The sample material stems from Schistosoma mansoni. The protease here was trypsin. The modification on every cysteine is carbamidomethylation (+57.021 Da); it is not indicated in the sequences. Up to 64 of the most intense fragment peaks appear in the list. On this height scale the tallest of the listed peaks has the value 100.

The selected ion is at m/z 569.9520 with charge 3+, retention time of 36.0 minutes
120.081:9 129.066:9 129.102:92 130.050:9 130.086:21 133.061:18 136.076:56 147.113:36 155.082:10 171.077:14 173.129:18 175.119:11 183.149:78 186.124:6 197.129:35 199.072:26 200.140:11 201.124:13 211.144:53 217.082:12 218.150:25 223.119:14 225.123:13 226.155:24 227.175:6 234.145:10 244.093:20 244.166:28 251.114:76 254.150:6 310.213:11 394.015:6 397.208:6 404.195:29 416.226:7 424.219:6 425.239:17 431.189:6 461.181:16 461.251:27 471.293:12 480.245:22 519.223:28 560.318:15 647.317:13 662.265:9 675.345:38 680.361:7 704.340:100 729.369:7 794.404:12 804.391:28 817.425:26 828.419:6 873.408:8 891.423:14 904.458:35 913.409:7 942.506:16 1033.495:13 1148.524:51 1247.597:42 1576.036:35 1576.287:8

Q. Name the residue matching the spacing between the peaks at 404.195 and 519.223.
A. The difference is 115.028, which corresponds to aspartate (D), residue mass 115.027.

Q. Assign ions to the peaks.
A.
mz,ion
147.113,y1
244.166,y2
404.195,y3
519.223,y4
647.317,y5
704.340,y6
817.425,y7
904.458,y8
1033.495,y9
1148.524,y10
1247.597,y11
729.369,y13²⁺
251.114,b2
461.251,b4
560.318,b5
675.345,b6
804.391,b7
891.423,b8
129.102,y1-H2O
130.086,y1-NH3
226.155,y2-H2O
873.408,b8-H2O
223.119,a2
173.129,internal SL-CO
183.149,internal PI-CO
186.124,internal GK
199.072,internal ES-H2O
201.124,internal SL
211.144,internal PI
217.082,internal ES
310.213,internal PIV
425.239,internal PIVD
461.181,internal GKDC

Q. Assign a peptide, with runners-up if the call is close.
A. (ac)-AHPIVDESLGKDCPK
Match probability: 99%
Alternatives: n/a

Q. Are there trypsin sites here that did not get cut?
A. Missed cleavage count: 1; located after K11.